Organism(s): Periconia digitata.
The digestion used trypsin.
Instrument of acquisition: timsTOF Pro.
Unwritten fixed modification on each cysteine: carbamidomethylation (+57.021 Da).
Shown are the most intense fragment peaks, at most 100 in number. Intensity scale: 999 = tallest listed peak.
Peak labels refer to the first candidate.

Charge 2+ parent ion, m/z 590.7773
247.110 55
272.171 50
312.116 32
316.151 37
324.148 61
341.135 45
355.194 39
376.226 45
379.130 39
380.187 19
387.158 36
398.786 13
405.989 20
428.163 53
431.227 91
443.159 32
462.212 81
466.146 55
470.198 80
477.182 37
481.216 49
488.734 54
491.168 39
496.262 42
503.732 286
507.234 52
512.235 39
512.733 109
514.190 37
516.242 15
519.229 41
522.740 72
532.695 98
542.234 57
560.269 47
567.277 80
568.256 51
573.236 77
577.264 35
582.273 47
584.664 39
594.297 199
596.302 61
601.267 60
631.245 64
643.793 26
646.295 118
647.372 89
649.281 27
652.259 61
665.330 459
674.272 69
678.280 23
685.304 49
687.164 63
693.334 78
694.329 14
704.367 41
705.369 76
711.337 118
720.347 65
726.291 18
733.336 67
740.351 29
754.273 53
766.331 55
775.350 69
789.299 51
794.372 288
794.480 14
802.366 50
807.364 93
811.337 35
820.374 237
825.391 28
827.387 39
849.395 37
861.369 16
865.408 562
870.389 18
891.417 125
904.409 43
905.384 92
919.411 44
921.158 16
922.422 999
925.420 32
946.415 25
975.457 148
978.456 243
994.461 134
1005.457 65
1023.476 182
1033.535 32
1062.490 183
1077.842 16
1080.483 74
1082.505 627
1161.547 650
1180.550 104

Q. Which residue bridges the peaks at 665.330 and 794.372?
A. The interval measures 129.042 and matches glutamate (E), residue mass 129.043.

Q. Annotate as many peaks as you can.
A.
m/z 431.227: y3
m/z 594.297: y4
m/z 665.330: y5
m/z 794.372: y6
m/z 865.408: y7
m/z 994.461: y8
m/z 316.151: b3
m/z 577.264: y4-NH3
m/z 488.734: y8-H2O^2+
m/z 861.369: b8-NH3
m/z 582.273: p-NH3^2+
m/z 1180.550: p

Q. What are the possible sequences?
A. VSEAEAYQQR [near certain]

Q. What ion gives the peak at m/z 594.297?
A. The signal at m/z 594.297 corresponds to y4, namely the last 4 residues (YQQR), charge 1+.

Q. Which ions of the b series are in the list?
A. b3.